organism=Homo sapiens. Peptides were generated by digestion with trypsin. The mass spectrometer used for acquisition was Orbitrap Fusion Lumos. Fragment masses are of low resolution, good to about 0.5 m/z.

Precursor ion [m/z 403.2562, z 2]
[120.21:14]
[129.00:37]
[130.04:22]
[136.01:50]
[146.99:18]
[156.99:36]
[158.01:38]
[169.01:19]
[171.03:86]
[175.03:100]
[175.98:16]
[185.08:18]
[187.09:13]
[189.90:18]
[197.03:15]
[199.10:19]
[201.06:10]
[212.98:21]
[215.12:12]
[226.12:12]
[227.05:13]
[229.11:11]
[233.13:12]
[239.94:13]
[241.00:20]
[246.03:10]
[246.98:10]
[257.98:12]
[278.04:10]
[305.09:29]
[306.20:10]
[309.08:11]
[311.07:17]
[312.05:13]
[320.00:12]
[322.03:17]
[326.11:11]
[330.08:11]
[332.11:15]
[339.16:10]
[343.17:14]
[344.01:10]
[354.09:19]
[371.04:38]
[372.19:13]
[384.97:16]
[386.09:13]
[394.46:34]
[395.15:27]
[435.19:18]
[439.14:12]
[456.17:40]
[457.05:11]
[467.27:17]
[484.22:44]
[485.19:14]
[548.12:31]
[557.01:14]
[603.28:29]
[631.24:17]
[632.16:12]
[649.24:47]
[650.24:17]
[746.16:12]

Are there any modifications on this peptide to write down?
No.

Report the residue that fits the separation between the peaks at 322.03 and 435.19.
Gap: 113.16 | Match: leucine or isoleucine (L/I) | Residue mass: 113.08

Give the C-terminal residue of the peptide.
Arginine (R)

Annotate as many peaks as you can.
175.03 [y1+]; 322.03 [y2+]; 435.19 [y3+]; 371.04 [b4+]; 484.22 [b5+]; 631.24 [b6+]; 156.99 [y1-H2O+]; 305.09 [y2-NH3+]; 354.09 [b4-NH3+]; 467.27 [b5-NH3+]; 229.11 [a2+]; 394.46 [p-H2O++]; 372.19 [b4+ M+1]; 485.19 [b5+ M+1]

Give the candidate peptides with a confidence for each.
KKGGLFR, probability 0.98

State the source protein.
Junctophilin-1 (JPH1, Q9HDC5), residues 207 to 213.

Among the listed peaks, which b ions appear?
b4, b5 and b6.

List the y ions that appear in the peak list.
y1, y2 and y3.

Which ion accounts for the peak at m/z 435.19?
m/z 435.19 is due to y3+, that is, the last 3 residues (LFR), charge 1+.